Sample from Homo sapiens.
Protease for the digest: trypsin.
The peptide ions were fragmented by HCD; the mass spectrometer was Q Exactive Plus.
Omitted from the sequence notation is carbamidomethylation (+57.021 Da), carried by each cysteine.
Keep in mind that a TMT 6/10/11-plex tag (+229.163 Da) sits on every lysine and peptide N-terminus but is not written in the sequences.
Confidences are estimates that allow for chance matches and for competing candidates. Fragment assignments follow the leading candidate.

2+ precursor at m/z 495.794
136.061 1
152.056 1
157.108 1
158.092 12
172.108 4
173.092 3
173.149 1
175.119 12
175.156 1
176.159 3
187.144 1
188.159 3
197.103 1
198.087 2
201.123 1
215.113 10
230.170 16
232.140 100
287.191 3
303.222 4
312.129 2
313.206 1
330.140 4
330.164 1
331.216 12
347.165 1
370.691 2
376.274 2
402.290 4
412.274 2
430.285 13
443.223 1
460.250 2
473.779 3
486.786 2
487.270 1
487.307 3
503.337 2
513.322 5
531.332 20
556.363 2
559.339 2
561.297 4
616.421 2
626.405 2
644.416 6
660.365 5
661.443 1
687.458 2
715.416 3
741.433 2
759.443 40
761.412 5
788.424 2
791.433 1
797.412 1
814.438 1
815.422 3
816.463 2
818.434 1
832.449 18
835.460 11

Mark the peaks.
y1 175.119 | y2 232.140 | y3 347.165 | y4 460.250 | y5 561.297 | y6 660.365 | b1 331.216 | b2 430.285 | b3 531.332 | b4 644.416 | b5 759.443 | b6 816.463 | y1-H2O 157.108 | y1-NH3 158.092 | y2-NH3 215.113 | y3-NH3 330.140 | y4-NH3 443.223 | b2-H2O 412.274 | b3-H2O 513.322 | b4-H2O 626.405 | b5-H2O 741.433 | a1 303.222 | a2 402.290 | a3 503.337 | a4 616.421 | precursor-H2O^2 486.786 | int VT 201.123 | int TLD 330.164 | cleaved tag 230.170

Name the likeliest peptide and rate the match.
TVTLDGR
Confidence: near certain, 99%